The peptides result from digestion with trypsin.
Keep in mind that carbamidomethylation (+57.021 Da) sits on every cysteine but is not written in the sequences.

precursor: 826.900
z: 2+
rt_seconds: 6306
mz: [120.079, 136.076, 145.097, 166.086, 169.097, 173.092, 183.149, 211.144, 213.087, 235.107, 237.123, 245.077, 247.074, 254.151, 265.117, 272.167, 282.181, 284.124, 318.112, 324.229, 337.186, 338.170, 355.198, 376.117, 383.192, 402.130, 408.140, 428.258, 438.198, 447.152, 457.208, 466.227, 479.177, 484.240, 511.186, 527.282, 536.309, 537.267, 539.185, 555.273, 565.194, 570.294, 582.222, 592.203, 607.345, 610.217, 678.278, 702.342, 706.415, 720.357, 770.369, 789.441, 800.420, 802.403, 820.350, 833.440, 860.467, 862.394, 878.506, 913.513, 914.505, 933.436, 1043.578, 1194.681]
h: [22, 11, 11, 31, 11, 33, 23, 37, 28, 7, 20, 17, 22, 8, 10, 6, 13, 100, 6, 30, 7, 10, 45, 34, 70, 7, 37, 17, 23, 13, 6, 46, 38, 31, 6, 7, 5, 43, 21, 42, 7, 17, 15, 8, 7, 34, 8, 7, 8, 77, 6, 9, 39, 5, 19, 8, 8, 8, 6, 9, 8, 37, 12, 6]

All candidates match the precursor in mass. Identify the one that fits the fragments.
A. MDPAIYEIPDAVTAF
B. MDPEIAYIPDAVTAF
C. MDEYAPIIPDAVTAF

C, which is MDEYAPIIPDAVTAF. Totals of matched b and y ions: 8 for A, 8 for B and 12 for C.

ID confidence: high, 99%
Fragment ions: 120.079 immonium F, 136.076 immonium Y, 166.086 y1, 237.123 y2, 247.074 b2, 282.181 int. API, 284.124 int. PDA, 324.229 int. PII, 338.170 y3, 376.117 b3, 383.192 int. PDAV, 408.140 int. DEY, 479.177 int. DEYA, 484.240 int. PDAVT, 511.186 a4, 536.309 int. PIIPD, 539.185 b4, 555.273 int. PDAVTA, 582.222 a5, 592.203 b5-H2O, 607.345 int. PIIPDA, 610.217 b5, 702.342 y7-H2O, 720.357 y7, 820.350 b7, 833.440 y8, 933.436 b8, 1043.578 y10